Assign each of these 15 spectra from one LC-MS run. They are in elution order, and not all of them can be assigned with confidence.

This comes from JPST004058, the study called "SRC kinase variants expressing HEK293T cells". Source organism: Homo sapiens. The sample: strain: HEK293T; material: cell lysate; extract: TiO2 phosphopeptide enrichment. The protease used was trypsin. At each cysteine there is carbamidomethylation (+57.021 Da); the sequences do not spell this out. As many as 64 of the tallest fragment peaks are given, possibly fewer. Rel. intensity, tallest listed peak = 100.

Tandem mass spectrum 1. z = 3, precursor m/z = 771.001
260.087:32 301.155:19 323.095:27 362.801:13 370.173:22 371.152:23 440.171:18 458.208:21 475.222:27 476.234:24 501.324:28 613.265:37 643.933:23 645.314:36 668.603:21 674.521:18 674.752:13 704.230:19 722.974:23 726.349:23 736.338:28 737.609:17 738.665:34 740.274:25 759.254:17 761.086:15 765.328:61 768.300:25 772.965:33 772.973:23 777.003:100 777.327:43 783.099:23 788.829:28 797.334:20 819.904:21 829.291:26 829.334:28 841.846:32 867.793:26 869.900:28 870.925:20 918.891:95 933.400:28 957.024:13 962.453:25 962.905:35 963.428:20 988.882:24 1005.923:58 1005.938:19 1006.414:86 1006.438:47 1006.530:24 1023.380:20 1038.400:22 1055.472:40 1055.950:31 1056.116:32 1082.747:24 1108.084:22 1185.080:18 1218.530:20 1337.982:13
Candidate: unassigned

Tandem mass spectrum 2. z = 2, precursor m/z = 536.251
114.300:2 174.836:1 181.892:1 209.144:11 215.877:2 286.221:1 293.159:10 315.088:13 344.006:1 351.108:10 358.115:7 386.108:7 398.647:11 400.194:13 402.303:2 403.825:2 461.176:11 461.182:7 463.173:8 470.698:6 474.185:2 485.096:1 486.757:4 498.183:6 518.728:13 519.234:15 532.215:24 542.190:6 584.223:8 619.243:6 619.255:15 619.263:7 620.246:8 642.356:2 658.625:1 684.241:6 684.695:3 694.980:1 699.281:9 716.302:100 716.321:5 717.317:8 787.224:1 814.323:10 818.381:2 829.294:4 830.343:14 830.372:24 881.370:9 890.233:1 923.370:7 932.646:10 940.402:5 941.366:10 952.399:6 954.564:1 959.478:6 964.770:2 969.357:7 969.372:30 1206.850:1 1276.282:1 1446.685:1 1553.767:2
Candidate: IQNPSAY(ph)AK (almost certain, 99%)
Explained peaks: 461.18 = y3 +Y(ph)AK, 532.22 = y4 +A, 619.24 = y5 +S, 716.30 = y6 +P, 830.34 = y7 +N, 699.28 = y6-17, 940.40 = y8-18, 941.37 = y8-17, 470.70 = y8-18(2+), 386.11 = int. AY(ph)A

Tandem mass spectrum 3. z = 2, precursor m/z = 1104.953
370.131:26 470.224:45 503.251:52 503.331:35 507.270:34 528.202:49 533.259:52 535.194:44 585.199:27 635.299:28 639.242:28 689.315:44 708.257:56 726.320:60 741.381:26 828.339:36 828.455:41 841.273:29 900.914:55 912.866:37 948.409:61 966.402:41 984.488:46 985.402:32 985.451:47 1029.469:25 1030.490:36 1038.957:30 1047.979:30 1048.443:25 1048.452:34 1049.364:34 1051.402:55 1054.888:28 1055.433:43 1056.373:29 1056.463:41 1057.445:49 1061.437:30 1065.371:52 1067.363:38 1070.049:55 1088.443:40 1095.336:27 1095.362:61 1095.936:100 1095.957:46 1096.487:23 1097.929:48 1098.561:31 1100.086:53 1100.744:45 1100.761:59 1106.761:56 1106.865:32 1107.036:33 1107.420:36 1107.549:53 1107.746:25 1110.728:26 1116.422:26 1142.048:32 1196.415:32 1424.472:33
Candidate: QSDGQTGS(ph)PQNSNSSFSSSVK (about even, 60%); else QSDGQT(ph)GSPQNSNSSFSSSVK (less likely, 15%); else QS(ph)DGQTGSPQNSNSSFSSSVK (less likely, 5%); else something unlisted (less likely, 20%)
Explained peaks, assuming the first: 507.27 = y5, 741.38 = y7 +SF, 1029.47 = y10 +SNS, 841.27 = b8, 948.41 = y19-98(2+), 370.13 = b4-18, 1049.36 = b10-17, 1095.96 = prec-18(2+)

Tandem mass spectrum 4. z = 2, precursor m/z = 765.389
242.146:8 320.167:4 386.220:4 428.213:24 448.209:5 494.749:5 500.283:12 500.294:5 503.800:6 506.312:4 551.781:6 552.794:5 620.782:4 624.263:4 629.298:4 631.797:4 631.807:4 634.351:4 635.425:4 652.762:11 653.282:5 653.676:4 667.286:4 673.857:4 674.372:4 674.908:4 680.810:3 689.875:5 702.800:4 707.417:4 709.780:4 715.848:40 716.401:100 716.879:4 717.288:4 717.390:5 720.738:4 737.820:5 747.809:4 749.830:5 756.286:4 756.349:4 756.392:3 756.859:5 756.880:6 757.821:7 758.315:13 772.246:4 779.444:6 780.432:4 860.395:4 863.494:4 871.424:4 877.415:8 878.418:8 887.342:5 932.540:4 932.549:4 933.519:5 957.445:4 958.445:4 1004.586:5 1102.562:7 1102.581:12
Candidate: LQADPKPIS(ph)PQQK (highly likely, 90%)
Explained peaks: 500.28 = y4, 667.29 = y5 +S(ph), 877.42 = y7 +PI, 1102.56 = y9 +PK, 551.78 = y9(2+), 242.15 = b2 +LQ, 428.21 = b4 +AD, 863.49 = b8, 779.44 = y7-98, 860.40 = y7-17, 494.75 = y8-17(2+), 1004.59 = y9-98, 716.40 = prec-98(2+), 756.39 = prec-18(2+), 756.88 = prec-17(2+), 878.42 = y7+i

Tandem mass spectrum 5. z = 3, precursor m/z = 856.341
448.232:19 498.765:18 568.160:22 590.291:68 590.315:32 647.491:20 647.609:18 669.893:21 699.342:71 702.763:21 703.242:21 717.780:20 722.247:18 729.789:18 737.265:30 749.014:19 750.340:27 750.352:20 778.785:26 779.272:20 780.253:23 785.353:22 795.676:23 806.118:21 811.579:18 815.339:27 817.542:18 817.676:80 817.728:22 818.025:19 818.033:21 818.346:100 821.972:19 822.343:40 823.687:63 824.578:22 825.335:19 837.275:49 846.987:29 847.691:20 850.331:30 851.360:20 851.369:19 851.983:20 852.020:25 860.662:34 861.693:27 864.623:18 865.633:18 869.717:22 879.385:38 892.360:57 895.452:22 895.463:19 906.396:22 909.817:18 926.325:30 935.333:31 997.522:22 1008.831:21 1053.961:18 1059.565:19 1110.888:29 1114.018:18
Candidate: RPTETNPVTS(ph)NS(ph)DEECNETVK (more likely than not, 70%); else RPTETNPVT(ph)SNS(ph)DEECNETVK (less likely, 15%); else something unlisted (less likely, 15%)
Explained peaks, assuming the first: 590.32 = y5, 750.34 = y6 +C, 879.39 = y7 +E, 702.76 = y11(2+), 699.34 = b6, 895.46 = b8 +PV, 448.23 = b8(2+), 498.77 = b9(2+) +T, 1110.89 = b18(2+), 737.27 = y12-98(2+), 926.33 = y15-17(2+), 590.29 = b11-98(2+), 823.69 = prec-98(3+), 850.33 = prec-18(3+)

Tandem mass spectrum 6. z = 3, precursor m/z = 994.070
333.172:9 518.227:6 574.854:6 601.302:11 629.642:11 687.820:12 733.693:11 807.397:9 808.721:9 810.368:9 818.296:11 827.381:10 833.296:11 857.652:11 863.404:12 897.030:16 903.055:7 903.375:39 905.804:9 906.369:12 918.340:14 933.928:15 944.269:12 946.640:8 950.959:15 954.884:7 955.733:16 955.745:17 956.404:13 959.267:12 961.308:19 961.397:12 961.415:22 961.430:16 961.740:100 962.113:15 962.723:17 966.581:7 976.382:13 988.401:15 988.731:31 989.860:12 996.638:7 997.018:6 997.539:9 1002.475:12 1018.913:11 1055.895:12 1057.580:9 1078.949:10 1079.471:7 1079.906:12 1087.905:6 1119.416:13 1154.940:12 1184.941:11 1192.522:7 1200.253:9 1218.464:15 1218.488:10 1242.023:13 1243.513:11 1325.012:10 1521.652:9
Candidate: DS(ph)APELNVSS(ph)SETEEDKEEAKPDGEK (less likely, 10%); else DS(ph)APELNVSSS(ph)ETEEDKEEAKPDGEK (less likely, 10%); else DS(ph)APELNVS(ph)SSETEEDKEEAKPDGEK (less likely, 10%); else DSAPELNVS(ph)S(ph)SETEEDKEEAKPDGEK (less likely, 5%); else something unlisted (more likely than not, 65%)
Explained peaks, assuming the first: 333.17 = y3 +GEK, 1002.48 = y9, 687.82 = y12(2+) +EDK, 906.37 = b8, 989.86 = b17(2+), 1218.46 = b21(2+), 1078.95 = y19-17(2+), 1192.52 = y21-17(2+), 976.38 = b9-17, 961.42 = prec-98(3+), 988.40 = prec-17(3+), 988.73 = prec-17(3+)+i

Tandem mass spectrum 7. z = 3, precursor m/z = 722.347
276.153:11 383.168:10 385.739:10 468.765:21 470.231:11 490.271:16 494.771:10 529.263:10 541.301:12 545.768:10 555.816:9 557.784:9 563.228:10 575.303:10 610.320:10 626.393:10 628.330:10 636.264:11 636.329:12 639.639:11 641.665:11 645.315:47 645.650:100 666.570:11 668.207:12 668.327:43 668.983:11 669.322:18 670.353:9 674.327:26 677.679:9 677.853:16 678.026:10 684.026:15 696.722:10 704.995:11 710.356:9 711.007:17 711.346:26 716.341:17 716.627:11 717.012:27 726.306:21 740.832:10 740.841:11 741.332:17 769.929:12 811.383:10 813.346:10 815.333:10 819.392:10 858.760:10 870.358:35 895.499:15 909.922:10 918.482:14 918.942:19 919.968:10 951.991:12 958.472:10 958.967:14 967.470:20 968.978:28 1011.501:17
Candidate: GSSPSIRPIQGSQGSSS(ph)PVEK (highly likely, 90%); else GSSPSIRPIQGSQGSS(ph)SPVEK (less likely, 10%)
Explained peaks, assuming the first: 276.15 = y2 +EK, 726.31 = y6, 813.35 = y7 +S, 870.36 = y8 +G, 740.84 = y14(2+), 918.94 = y17(2+) +SIR, 967.47 = y18(2+) +P, 645.32 = y18(3+), 674.33 = y19(3+) +S, 529.26 = b6, 895.50 = b9 +RPI, 541.30 = y5-98, 628.33 = y6-98, 563.23 = y11-17(2+), 918.48 = y18-98(2+), 958.47 = y18-18(2+), 958.97 = y18-17(2+), 668.33 = b7-17, 575.30 = b12-18(2+), 711.35 = b15-18(2+), 716.34 = prec-18(3+), 645.65 = y18(3+)+i

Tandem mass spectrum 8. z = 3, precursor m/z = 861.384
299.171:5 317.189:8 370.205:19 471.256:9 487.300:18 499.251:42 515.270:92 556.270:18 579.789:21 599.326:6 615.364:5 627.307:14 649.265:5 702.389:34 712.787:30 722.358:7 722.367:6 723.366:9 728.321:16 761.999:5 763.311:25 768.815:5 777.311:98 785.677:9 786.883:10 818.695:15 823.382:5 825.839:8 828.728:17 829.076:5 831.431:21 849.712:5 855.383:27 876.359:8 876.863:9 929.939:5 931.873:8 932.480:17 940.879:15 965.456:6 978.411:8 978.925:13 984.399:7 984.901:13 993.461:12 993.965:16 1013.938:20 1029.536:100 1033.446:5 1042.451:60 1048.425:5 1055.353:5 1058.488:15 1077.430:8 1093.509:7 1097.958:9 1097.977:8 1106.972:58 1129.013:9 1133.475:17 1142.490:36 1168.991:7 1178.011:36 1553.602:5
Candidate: GAVAAEGAS(ph)DTEREEPTESQGLAAR (more likely than not, 70%); else GAVAAEGASDT(ph)EREEPTESQGLAAR (less likely, 30%)
Explained peaks, assuming the first: 317.19 = y3 +AAR, 487.30 = y5 +GL, 615.36 = y6 +Q, 702.39 = y7 +S, 831.43 = y8 +E, 932.48 = y9 +T, 1029.54 = y10 +P, 515.27 = y10(2+), 579.79 = y11(2+) +E, 722.37 = y13(2+) +RE, 786.88 = y14(2+) +E, 978.41 = y17(2+) +S(ph)DT, 1013.94 = y18(2+) +A, 1042.45 = y19(2+) +G, 1106.97 = y20(2+) +E, 1142.49 = y21(2+) +A, 1178.01 = y22(2+) +A, 785.68 = y22(3+), 818.70 = y23(3+) +V, 299.17 = b4, 370.21 = b5 +A, 499.25 = b6 +E, 556.27 = b7 +G, 627.31 = b8 +A, 712.79 = b14(2+), 1553.60 = b15 +E, 777.31 = b15(2+), 825.84 = b16(2+) +P, 876.36 = b17(2+) +T, 940.88 = b18(2+) +E, 984.40 = b19(2+) +S, 1048.43 = b20(2+) +Q, 1133.48 = b22(2+) +GL, 1168.99 = b23(2+) +A, 993.46 = y19-98(2+), 1033.45 = y19-18(2+), 1097.96 = y20-18(2+), 1093.51 = y21-98(2+), 1129.01 = y22-98(2+), 728.32 = b15-98(2+), 931.87 = b18-18(2+), 471.26 = a6, 828.73 = prec-98(3+), 855.38 = prec-18(3+), 876.86 = b17(2+)+i, 984.90 = b19(2+)+i, 993.97 = y19-98(2+)+i

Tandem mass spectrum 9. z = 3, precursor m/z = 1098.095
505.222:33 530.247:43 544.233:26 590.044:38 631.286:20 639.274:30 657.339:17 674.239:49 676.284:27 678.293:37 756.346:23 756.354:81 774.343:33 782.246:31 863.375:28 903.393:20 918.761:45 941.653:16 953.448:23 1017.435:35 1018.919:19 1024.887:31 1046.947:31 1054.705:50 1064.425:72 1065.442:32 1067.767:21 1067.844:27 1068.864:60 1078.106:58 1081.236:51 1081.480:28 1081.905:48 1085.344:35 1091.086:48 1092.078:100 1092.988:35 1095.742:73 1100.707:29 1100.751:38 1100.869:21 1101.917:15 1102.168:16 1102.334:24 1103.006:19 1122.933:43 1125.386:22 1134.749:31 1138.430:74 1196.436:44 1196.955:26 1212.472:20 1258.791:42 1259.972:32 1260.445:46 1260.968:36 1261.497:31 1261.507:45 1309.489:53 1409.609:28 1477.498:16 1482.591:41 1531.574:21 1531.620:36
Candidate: TEDESLVENNDNIDETEGS(ph)EEDDKENDK (about even, 55%); else TEDESLVENNDNIDET(ph)EGSEEDDKENDK (less likely, 35%)
Explained peaks, assuming the first: 505.22 = y4, 863.38 = y7 +DDK, 1138.43 = y19(2+), 1259.97 = y21(2+) +EN, 1309.49 = y22(2+) +V, 1531.57 = y26(2+), 774.34 = b7, 903.39 = b8 +E, 1017.44 = b9 +N, 1482.59 = y26-98(2+), 756.35 = b7-18, 1065.44 = prec-98(3+), 1092.08 = prec-18(3+)

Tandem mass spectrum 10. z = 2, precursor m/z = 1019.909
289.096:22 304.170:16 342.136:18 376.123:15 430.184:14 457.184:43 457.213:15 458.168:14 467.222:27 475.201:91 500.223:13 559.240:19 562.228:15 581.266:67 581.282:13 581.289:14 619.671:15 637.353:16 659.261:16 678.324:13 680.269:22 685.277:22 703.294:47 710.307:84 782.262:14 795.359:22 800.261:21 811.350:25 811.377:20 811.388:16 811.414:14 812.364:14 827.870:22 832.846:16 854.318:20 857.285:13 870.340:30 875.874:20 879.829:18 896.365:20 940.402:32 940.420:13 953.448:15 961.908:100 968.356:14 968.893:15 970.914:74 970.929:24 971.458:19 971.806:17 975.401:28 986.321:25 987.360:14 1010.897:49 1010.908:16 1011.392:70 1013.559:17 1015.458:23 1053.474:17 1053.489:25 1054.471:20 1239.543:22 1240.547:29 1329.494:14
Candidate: CQSVSS(ph)AGELETENYER (highly likely, 95%); else CQSVS(ph)SAGELETENYER (less likely, 5%)
Explained peaks, assuming the first: 467.22 = y3 +YER, 581.27 = y4 +N, 710.31 = y5 +E, 811.35 = y6 +T, 940.40 = y7 +E, 1053.49 = y8 +L, 1239.54 = y10 +GE, 875.87 = y15(2+), 289.10 = b2 +CQ, 376.12 = b3 +S, 475.20 = b4 +V, 562.23 = b5 +S, 800.26 = b7 +S(ph)A, 857.29 = b8 +G, 986.32 = b9 +E, 1329.49 = b12 +LET, 457.18 = b4-18, 458.17 = b4-17, 782.26 = b7-18, 970.91 = prec-98(2+), 1010.90 = prec-18(2+), 1011.39 = prec-17(2+), 1240.55 = y10+i

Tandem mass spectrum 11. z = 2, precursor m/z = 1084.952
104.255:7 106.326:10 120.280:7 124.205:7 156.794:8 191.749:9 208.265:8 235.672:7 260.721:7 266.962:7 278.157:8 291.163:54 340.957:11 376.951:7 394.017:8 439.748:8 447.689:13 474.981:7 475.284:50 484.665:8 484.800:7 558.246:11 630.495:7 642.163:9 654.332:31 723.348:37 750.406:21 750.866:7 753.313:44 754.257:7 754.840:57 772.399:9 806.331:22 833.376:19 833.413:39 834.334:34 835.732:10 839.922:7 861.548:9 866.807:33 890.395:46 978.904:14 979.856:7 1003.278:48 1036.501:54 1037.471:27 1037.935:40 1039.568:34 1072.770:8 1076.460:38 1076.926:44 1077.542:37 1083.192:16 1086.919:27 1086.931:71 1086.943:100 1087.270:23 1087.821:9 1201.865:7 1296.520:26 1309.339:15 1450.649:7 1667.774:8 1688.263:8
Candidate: AQTQEFQGSEDY(ph)ETALSGK (about even, 55%); else AQTQEFQGS(ph)EDYETALSGK (less likely, 20%); else AQTQEFQGSEDYET(ph)ALSGK (less likely, 15%)
Explained peaks, assuming the first: 291.16 = y3 +SGK, 475.28 = y5 +AL, 806.33 = y14(2+), 558.25 = b5, 833.38 = b7 +FQ, 890.40 = b8 +G

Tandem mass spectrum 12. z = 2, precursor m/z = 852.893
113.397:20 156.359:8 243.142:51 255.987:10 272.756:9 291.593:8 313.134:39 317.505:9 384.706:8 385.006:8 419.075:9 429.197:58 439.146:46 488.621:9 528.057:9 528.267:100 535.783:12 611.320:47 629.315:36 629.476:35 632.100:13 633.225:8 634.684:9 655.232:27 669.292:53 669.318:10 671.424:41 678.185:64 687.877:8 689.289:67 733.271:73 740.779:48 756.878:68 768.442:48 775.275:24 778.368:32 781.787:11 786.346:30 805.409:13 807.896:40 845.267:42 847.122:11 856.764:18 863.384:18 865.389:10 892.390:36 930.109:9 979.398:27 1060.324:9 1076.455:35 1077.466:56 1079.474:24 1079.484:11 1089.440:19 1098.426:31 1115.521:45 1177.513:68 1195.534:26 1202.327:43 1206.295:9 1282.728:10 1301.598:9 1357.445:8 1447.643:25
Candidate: LEGEVTPNSLSTSY(ph)K (highly likely, 85%); else something unlisted (less likely, 15%)
Explained peaks: 979.40 = y8, 1076.46 = y9 +P, 1177.51 = y10 +T, 429.20 = b4, 528.27 = b5 +V, 629.32 = b6 +T

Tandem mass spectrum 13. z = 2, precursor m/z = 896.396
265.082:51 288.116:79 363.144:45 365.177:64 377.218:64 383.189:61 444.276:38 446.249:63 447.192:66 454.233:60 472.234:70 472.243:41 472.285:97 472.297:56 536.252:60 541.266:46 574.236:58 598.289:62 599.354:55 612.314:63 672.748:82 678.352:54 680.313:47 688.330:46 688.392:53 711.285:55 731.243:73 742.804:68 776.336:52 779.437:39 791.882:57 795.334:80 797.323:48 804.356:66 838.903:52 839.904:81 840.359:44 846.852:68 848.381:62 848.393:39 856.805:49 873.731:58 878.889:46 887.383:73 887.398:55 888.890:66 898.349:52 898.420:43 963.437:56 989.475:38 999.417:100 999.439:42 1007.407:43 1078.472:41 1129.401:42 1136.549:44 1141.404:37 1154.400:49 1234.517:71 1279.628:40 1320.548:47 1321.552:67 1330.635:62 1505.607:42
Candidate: IASEASFSSSEGS(ph)PLSR (about even, 50%); else IASEASFSSS(ph)EGSPLSR (less likely, 5%); else something unlisted (about even, 45%)
Explained peaks, assuming the first: 472.29 = y4, 999.42 = y9, 1320.55 = y12 +SFS, 472.24 = b5, 795.33 = y15-18(2+), 383.19 = b4-18, 454.23 = b5-18, 541.27 = b6-18, 688.33 = b7-18, 1078.47 = b11-18, 887.38 = prec-18(2+), 1321.55 = y12+i

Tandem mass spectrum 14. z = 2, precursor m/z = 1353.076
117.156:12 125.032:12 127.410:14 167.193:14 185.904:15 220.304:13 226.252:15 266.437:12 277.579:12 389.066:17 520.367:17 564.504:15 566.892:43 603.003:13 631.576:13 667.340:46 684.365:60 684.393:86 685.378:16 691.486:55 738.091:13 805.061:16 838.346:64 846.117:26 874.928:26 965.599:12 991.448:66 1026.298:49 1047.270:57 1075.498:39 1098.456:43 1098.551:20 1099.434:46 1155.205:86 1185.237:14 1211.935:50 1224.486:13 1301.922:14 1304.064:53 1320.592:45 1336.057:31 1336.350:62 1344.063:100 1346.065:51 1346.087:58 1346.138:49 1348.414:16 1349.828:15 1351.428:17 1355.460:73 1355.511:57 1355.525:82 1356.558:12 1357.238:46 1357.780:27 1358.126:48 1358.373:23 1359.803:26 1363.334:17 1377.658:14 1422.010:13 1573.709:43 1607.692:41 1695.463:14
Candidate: QSQIQVFEDGADTTSPETPDSSAS(ph)K (less likely, 25%); else QSQIQVFEDGADTTSPETPDSS(ph)ASK (less likely, 15%); else QSQIQVFEDGADTTSPETPDS(ph)SASK (less likely, 5%); else QSQIQVFEDGADTTS(ph)PETPDSSASK (less likely, 5%); else something unlisted (about even, 50%)
Explained peaks, assuming the first: 1098.46 = y10, 684.37 = b6, 1075.50 = b9 +FED, 1607.69 = b15, 667.34 = b6-17, 1304.06 = prec-98(2+), 1344.06 = prec-18(2+)

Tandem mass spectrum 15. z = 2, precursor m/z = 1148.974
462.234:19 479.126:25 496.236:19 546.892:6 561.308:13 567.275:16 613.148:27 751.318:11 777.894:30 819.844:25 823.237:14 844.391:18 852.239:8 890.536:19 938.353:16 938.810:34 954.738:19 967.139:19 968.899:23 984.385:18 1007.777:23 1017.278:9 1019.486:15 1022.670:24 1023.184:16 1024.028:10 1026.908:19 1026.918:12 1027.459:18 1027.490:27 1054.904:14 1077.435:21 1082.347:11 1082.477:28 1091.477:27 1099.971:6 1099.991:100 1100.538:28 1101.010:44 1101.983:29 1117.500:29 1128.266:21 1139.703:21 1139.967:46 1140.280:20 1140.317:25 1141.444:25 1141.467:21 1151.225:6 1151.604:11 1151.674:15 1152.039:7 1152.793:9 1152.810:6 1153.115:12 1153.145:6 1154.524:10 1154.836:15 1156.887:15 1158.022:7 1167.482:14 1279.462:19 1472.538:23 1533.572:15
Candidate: LMHNAS(ph)DSEVDQDDVVEWK (about even, 50%); else LMHNASDS(ph)EVDQDDVVEWK (less likely, 35%)
Explained peaks, assuming the first: 462.23 = y3 +EWK, 561.31 = y4 +V, 1026.91 = y17(2+), 496.24 = b4, 567.28 = b5 +A, 1279.46 = b11, 751.32 = b7-98, 819.84 = b15-98(2+), 1026.92 = b18-98(2+), 1099.99 = prec-98(2+), 1139.97 = prec-18(2+)